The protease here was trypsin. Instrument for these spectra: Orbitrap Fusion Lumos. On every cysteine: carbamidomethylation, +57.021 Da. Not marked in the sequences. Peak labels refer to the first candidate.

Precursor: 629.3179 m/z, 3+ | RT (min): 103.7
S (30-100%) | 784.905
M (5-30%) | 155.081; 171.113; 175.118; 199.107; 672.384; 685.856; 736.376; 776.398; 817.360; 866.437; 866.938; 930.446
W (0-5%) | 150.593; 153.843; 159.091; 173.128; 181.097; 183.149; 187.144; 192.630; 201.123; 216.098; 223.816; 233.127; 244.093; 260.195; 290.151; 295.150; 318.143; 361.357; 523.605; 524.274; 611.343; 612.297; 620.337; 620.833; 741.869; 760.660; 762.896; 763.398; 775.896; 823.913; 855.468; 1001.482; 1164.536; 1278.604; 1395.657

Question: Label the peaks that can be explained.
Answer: [(175.118, "y1 +R"), (672.384, "y5"), (620.337, "y9^2"), (685.856, "y10^2 +M"), (736.376, "y11^2 +T"), (784.905, "y12^2 +P"), (523.605, "y12^3"), (866.437, "y13^2 +Y"), (155.081, "b2 +GP"), (318.143, "b3 +Y"), (775.896, "y12-H2O^2"), (776.398, "y12-NH3^2"), (290.151, "a3"), (171.113, "int. PT-CO"), (181.097, "int. PT-H2O"), (199.107, "int. PT"), (159.091, "immonium W"), (620.833, "y9^2 M+1"), (866.938, "y13^2 M+1")]

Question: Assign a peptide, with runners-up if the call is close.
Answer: GPYPTMYTFRPWTIR (99%)